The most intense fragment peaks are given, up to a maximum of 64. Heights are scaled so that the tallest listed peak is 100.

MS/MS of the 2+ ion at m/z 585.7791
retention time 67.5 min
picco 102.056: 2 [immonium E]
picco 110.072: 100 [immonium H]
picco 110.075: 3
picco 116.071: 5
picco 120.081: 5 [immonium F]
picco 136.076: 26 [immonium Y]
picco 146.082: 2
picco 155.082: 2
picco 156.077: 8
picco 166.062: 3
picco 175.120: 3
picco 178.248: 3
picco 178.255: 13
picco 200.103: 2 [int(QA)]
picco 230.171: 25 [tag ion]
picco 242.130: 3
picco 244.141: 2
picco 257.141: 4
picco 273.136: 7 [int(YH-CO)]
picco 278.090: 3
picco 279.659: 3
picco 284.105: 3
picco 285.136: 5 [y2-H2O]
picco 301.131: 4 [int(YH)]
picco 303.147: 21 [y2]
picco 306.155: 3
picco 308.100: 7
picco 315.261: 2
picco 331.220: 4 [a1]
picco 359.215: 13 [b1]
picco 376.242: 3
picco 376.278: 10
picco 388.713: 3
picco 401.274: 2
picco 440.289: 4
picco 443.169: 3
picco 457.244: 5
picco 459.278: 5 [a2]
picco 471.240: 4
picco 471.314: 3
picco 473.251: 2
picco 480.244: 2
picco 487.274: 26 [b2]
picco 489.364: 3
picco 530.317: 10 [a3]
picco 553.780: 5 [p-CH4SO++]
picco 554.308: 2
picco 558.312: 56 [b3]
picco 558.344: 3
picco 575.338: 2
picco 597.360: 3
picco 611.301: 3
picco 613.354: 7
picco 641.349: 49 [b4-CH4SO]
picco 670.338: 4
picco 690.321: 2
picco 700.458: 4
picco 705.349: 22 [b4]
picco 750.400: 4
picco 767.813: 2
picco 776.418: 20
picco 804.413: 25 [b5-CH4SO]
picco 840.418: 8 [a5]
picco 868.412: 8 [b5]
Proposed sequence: [TMT6plex]-EQAM[Oxidation]YHF - fairly confident, 95%
Modifications: a TMT 6/10/11-plex tag on the N-terminus and oxidation on M4
Chemical formula: C50[13C]4H76N11[15N]O15S
Source protein: Phosphoenolpyruvate carboxykinase (ATP) (pckA, B8FZX0)

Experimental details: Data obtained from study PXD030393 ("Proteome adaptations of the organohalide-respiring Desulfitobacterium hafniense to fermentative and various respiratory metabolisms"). The sample was prepared from Desulfitobacterium hafniense DCB-2. Proteins were proteolysed with trypsin. Fragmentation by HCD; spectra measured on Orbitrap Fusion Lumos.